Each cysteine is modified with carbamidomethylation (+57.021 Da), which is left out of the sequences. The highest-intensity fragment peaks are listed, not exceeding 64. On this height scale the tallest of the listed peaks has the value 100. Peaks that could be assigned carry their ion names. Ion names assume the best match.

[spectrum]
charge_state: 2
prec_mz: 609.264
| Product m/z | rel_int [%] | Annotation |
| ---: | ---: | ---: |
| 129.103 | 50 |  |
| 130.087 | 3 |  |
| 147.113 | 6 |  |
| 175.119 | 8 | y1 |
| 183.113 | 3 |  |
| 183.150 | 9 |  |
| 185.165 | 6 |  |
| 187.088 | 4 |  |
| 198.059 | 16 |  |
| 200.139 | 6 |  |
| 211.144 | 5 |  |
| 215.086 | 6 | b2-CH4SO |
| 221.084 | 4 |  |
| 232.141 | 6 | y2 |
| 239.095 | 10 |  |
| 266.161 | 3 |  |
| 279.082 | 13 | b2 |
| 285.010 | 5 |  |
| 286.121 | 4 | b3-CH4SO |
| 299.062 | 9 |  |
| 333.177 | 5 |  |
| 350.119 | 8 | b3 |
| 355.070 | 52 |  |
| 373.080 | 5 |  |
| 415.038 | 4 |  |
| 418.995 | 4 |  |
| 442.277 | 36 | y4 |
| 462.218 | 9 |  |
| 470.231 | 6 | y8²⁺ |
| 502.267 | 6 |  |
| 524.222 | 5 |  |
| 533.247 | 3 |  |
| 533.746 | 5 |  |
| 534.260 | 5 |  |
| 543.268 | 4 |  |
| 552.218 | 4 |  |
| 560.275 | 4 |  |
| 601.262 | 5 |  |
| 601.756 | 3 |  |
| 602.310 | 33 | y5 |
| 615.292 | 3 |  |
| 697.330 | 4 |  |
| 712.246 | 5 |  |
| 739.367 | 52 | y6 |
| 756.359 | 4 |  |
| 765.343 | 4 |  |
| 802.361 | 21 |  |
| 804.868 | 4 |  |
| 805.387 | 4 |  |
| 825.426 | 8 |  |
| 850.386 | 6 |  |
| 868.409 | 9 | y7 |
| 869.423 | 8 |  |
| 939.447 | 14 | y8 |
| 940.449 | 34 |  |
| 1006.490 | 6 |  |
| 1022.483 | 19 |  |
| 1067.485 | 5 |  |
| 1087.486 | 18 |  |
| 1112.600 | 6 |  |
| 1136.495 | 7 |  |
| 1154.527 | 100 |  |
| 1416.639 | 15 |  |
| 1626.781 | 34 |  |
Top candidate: M[+15.9949]MAEHCPLGR
Conf.: leaning, 75%
Also possible: MM[+15.9949]AEHCPLGR, doubtful, 20%

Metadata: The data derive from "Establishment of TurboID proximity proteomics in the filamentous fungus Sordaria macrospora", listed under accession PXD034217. The sample was prepared from Sordaria macrospora. Conditions of this sample: material: mycelium; medium: Sordaria Westergaard's medium with 50 nM biotin and 40 mg/L arginine; time: 4 days growth; treatment: biotin boost 10 µM, 30 min; extract: biotin affinity purification (Strep-Tactin). The digesting enzyme was trypsin. The mass spectrometer used for acquisition was Q Exactive HF. Where isotope peaks gave a fragment's charge, it was converted to its singly charged m/z.